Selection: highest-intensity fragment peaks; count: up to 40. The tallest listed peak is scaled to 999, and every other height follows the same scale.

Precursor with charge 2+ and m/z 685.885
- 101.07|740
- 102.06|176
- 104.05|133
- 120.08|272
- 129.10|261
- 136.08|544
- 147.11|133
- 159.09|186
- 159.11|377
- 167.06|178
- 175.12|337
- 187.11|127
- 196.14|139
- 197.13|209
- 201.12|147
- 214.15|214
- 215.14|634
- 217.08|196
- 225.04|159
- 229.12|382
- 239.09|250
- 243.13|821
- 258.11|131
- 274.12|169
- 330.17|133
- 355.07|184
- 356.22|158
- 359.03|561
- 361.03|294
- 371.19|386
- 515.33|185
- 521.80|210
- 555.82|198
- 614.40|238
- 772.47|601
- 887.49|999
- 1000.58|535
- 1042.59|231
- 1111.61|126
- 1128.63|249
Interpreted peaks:
y1 +R	175.12
y4 +NII	515.33
y5 +V	614.40
y7 +SA	772.47
y8 +D	887.49
y9 +I	1000.58
y10 +Q	1128.63
b2 +LE	243.13
b3 +Q	371.19
y10-NH3	1111.61
y10-H2O^2	555.82
a2	215.14
int(ID-CO)	201.12
int(ID)	229.12
int(EQ)	258.11
Imm-Q	101.07
Imm-E	102.06
Sequence: LEQIDSAVNIIR
Reliability: confident
Other candidates: nothing close
PTMs: none | Molecular formula: C59H103N17O20 | Protein: 2'-5'-oligoadenylate synthase 2 (OAS2, P29728) | Species: Homo sapiens | Observed mass: 1369.755 Da | Stretches of unproven order: L1-E2, S6-A7, N9-I11

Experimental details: Organism(s): Homo sapiens. The sample: clinical group: rheumatoid arthritis; material: CD14+ monocytes; treatment: tocilizumab; time: 4 months; method: LC-MS/MS Q Exactive. Fragmentation type: HCD.